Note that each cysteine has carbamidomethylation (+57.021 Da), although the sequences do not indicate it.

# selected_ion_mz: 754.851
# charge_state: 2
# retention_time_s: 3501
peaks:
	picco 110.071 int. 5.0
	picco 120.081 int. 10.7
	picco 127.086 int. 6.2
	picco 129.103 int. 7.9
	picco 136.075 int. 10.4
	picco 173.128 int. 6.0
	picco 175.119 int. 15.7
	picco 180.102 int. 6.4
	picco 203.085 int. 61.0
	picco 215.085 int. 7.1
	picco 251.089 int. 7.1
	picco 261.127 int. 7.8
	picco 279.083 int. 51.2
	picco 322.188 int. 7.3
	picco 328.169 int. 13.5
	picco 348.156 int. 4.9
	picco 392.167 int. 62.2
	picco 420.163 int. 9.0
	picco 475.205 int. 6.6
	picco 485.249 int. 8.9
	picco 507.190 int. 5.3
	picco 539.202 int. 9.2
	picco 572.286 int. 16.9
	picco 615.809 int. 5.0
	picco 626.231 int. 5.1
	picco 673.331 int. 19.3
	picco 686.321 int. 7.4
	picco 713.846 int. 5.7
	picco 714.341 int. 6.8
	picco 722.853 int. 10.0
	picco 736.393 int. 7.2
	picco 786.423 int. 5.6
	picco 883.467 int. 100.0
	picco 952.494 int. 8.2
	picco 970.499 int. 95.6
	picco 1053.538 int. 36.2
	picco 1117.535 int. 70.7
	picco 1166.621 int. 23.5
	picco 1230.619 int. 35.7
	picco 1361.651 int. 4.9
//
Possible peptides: {"M[Oxidation]MLM[Oxidation]SPLTSYFR": "likely", "MM[Oxidation]LM[Oxidation]SPLTSYFR": "unlikely"}
Same sequence; the site is what is uncertain.
Protein: Microsomal glutathione S-transferase 1.1 (LOC118301297, A0A8D3BC97)
Organism: Scophthalmus maximus
Measured neutral mass: 1507.687 Da
Interpreted peaks, taking the likeliest candidate:
y7: 883.467
y8: 970.499
y9: 1117.535
b3: 392.167
b2: 279.083
y9-CH4SO: 1053.538
y10: 1230.619
y10-CH4SO: 1166.621
y5: 673.331
y4: 572.286
y1: 175.119
b3-CH4SO: 328.169
F immonium: 120.081
Y immonium: 136.075
precursor-CH4SO++: 722.853
b4: 539.202
y3: 485.249
y8-H2O: 952.494
int LM[Oxidation]: 261.127
y2: 322.188
b2-CH4SO: 215.085
a2: 251.089
b4-CH4SO: 475.205
b5: 626.231
y10++: 615.809
y11: 1361.651

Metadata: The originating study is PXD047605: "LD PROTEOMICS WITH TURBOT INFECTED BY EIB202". The sample was sourced from Scophthalmus maximus. Protein cleavage by trypsin. How were the spectra acquired? On Q Exactive HF, using HCD.